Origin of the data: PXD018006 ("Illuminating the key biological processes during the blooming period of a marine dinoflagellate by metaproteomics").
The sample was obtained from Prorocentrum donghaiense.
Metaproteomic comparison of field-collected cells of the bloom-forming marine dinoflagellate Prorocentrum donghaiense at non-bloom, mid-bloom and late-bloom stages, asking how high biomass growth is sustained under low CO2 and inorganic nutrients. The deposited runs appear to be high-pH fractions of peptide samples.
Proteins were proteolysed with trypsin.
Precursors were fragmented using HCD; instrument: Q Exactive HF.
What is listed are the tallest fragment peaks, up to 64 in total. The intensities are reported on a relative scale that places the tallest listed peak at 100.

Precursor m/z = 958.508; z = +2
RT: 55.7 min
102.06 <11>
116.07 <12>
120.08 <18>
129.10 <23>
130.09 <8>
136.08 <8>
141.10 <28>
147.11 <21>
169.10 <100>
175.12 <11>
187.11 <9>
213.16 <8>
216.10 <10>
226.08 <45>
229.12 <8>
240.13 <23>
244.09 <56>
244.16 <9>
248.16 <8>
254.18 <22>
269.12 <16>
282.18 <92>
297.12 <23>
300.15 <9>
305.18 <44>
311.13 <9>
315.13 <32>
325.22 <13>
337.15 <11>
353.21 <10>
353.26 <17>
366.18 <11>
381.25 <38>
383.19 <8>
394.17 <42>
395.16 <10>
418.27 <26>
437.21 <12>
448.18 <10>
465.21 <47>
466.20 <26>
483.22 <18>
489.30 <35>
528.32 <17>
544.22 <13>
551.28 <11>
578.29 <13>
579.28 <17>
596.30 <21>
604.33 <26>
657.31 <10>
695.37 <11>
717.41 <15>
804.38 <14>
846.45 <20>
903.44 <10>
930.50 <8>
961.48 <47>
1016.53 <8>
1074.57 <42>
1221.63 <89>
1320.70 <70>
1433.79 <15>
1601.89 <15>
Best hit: ENAPAIVFIDEIDAIGTK 99%
PTMs: none
Molecular formula: C86H138N20O29
Matched intensity: 83%
Backbone bonds with an ion: 15 of 17
Observed mass: 1915.001 Da
Order taken from the database: E1-N2, P4-A5
Assigned peaks:
147.11: y1+
248.16: y2+
305.18: y3+
418.27: y4+
489.30: y5+
604.33: y6+
717.41: y7+
846.45: y8+
961.48: y9+
1074.57: y10+
1221.63: y11+
1320.70: y12+
1433.79: y13+
1601.89: y15+
244.09: b2+
315.13: b3+
483.22: b5+
596.30: b6+
695.37: b7+
129.10: y1-H2O+
130.09: y1-NH3+
226.08: b2-H2O+
297.12: b3-H2O+
394.17: b4-H2O+
395.16: b4-NH3+
465.21: b5-H2O+
466.20: b5-NH3+
578.29: b6-H2O+
579.28: b6-NH3+
102.06: a1+
216.10: a2+
141.10: int. AP-CO
169.10: int. AP
213.16: int. IV
229.12: int. ID
240.13: int. APA
282.18: int. PAI
300.15: int. IDA
381.25: int. PAIV
528.32: int. PAIVF
120.08: imm F